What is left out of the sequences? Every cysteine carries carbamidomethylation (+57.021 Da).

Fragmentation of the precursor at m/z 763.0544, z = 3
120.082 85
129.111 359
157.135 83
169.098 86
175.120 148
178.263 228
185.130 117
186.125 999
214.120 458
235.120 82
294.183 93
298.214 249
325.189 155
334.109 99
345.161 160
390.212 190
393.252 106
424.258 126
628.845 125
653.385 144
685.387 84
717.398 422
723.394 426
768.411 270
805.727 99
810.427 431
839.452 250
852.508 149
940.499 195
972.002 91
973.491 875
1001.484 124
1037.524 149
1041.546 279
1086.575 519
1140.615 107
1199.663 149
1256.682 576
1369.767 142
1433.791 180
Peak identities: 175.120 (y1 +R), 390.212 (y4 +SAG), 723.394 (y7 +PHV), 810.427 (y8 +S), 973.491 (y9 +Y), 1086.575 (y10 +I), 1199.663 (y11 +L), 1256.682 (y12 +G), 628.845 (y12^2), 1369.767 (y13 +L), 685.387 (y13^2), 972.002 (y18^2), 1037.524 (y19^2 +M), 214.120 (b2 +NV), 345.161 (b3 +M), 186.125 (a2), 235.120 (int(PH)), 334.109 (int(MSD))
ID: NVMSDLEELGLIYSPHVSAGR
Probability: 0.99
Could also be: none in contention
Elemental formula: C99H159N27O33S
Calculated mass: 2286.1314 Da
Precursor mass error: +4.3 ppm
Explained intensity: 59%
Bond coverage: 11 of 20
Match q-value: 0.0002
Taxon: Rhizobium etli
Observed mass: 2286.141 Da
Order not shown by the fragments: N1-V2, S4-E8, P15-V17, S18-G20

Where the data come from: Sample from Rhizobium etli CFN 42. Conditions of this sample: strain: CFN42; material: bacteroids from root nodules; setting: symbiosis with Phaseolus vulgaris; time: 18 days post-inoculation. Proteins were cut into peptides with trypsin. Peptides were fragmented with HCD and the spectra were recorded on LTQ.